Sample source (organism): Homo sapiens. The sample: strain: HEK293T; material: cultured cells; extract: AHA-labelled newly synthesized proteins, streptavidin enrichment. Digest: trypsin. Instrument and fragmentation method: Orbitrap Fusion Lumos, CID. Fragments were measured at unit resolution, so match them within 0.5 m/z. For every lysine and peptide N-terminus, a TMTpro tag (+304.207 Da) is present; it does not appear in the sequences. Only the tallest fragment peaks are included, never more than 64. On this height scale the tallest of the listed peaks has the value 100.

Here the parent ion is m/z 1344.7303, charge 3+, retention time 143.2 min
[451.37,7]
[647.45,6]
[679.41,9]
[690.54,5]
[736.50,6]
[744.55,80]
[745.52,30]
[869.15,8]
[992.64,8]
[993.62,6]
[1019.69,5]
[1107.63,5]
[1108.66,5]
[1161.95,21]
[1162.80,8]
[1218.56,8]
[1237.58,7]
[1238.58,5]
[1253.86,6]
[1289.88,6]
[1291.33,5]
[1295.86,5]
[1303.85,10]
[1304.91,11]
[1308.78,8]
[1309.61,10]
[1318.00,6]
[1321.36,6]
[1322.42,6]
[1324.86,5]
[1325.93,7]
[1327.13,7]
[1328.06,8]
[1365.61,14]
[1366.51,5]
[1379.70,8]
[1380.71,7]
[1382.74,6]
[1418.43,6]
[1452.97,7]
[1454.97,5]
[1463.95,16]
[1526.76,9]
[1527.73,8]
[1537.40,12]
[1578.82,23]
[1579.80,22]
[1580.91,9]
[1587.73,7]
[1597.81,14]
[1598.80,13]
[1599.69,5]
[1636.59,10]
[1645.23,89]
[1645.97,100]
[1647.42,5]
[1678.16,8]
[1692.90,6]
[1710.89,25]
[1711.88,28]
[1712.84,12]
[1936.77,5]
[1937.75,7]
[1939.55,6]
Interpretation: GSMVGPFQEAAFALPVSGMDKPVFTDPPVK, 0.99
Modified residues: only the fixed ones; Calculated monoisotopic mass: 4031.1722 Da; Error: -0.8 ppm; Explained intensity: 55%; Bond coverage: 14 of 29; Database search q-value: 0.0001; Species: Homo sapiens; Neutral mass: 4031.169 Da
Labelled peaks: b_26 2+ at 1645.23 | y_4 at 744.55 | y_4 13C at 745.52 | b_14 13C at 1711.88 | b_14 at 1710.89 | b_25-NH3 2+ or b_25-H2O 2+ at 1578.82 | y_16 2+ at 1161.95 | b_21 2+ at 1365.61 | b_13 at 1597.81 | b_13 13C at 1598.80 | y_9 at 1303.85 | b_12 at 1526.76 | b_4 at 679.41 | b_12 13C at 1527.73 | b_11 at 1379.70 | b_10 at 1308.78 | b_11 13C at 1380.71 | y_1 at 451.37 | b_9 at 1237.58 | y_19 2+ at 1327.13 | y_3 at 647.45 | b_5 at 736.50 | b_14-H2O at 1692.90 | y_18 2+ at 1253.86 | b_8 at 1108.66 | b_9 13C at 1238.58 | y_7 at 1107.63